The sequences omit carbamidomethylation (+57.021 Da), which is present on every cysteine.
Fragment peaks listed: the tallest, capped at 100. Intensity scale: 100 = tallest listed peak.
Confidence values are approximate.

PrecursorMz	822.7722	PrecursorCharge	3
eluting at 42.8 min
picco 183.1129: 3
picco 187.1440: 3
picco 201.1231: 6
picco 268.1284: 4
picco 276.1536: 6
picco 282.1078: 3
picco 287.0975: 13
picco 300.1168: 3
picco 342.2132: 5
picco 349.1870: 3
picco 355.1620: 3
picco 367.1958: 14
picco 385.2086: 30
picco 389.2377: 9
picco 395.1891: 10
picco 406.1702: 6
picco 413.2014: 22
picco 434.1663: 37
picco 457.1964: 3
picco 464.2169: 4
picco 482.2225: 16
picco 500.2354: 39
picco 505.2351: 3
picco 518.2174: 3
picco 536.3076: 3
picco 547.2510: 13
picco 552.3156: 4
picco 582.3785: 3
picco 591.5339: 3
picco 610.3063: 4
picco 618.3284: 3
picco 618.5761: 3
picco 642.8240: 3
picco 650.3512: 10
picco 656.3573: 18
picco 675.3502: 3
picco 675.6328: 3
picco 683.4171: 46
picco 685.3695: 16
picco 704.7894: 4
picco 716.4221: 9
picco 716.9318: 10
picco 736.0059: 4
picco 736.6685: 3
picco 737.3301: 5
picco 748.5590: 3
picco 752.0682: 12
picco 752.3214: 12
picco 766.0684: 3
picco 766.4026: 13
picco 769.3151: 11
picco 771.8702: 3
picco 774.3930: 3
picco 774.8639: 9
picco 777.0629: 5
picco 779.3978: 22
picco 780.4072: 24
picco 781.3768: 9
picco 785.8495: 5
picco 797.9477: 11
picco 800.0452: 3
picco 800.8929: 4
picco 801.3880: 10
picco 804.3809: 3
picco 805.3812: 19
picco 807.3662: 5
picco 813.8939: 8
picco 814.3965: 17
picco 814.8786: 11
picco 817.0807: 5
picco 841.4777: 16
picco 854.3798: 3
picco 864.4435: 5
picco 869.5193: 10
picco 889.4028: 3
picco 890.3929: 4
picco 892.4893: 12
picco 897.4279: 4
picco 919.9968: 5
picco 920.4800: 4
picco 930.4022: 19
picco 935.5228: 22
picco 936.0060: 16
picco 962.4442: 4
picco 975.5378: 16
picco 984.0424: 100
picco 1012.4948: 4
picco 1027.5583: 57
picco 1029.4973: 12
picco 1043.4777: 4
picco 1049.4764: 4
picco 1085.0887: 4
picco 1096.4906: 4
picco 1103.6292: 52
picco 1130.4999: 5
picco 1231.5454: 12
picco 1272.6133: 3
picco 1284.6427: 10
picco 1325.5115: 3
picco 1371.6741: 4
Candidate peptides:
* [-17.0265]-QSTISPSTSYSLKPHSVPPVSRK [0.90]
Monoisotopic mass: 2465.2914 Da
Mass error: +1.4 ppm
Share of listed intensity explained: 46%
Backbone bonds with an ion: 10 of 22
Protein: MAX gene-associated protein (MGA, Q8IWI9)
Taxon: Homo sapiens
Measured neutral mass: 2465.295 Da
Stretches of unproven order: Q1-T3, S7-T8, S11-K13, P14-H15, S16-V17, P18-K23
Fragment annotation: 183.1129: int. IS-H2O; 201.1231: int. IS; 282.1078: b3-H2O+; 300.1168: b3+; 342.2132: y6++; 385.2086: a4+; 395.1891: b4-H2O+; 413.2014: b4+; 482.2225: b5-H2O+; 500.2354: b5+; 552.3156: y10++; 683.4171: y6+; 716.4221: y13++; 797.9477: y14++; 817.0807: precursor-NH3+++; 841.4777: y15++; 854.3798: b9-H2O+; 869.5193: y8+; 935.5228: y17++; 975.5378: y18-NH3++; 984.0424: y18++; 1027.5583: y19++; 1103.6292: y10+

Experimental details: Species of origin: Homo sapiens. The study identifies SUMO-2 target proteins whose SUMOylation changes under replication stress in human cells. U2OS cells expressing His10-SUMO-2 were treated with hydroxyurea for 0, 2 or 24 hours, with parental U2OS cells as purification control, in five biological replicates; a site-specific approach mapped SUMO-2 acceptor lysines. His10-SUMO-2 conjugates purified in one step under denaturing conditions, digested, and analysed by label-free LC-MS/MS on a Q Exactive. Recorded for this sample: strain: U2OS; treatment: hydroxyurea; time: 24 h; extract: His10-SUMO-2 conjugate purification (denaturing). The proteins underwent trypsin digestion. The method of fragmentation was HCD.